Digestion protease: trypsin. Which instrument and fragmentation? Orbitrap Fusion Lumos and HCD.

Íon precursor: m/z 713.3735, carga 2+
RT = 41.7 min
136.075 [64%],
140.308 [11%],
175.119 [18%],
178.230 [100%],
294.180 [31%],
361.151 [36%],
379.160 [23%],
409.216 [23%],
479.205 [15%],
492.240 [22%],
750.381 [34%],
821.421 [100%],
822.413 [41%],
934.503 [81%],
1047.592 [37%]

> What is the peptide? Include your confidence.
#1 YSQLIANNLDFK (0.99)

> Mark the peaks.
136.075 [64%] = immonium Y,
140.308 [11%] = n/a,
175.119 [18%] = n/a,
178.230 [100%] = n/a,
294.180 [31%] = y2,
361.151 [36%] = b3-H2O,
379.160 [23%] = b3,
409.216 [23%] = y3,
479.205 [15%] = n/a,
492.240 [22%] = b4,
750.381 [34%] = y6,
821.421 [100%] = y7,
822.413 [41%] = n/a,
934.503 [81%] = y8,
1047.592 [37%] = y9

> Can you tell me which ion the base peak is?
Peak m/z 821.421 -> y7: the last 7 residues (ANNLDFK), charge 1+.

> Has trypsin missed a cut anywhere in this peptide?
Zero missed sites.

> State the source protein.
Uncharacterized protein (I4F81_005648, A0ACC3BYR5, Pyropia yezoensis), residues 229 to 240.

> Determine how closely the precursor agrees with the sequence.
With a calculated m/z of 713.3723, the error comes to +1.7 ppm.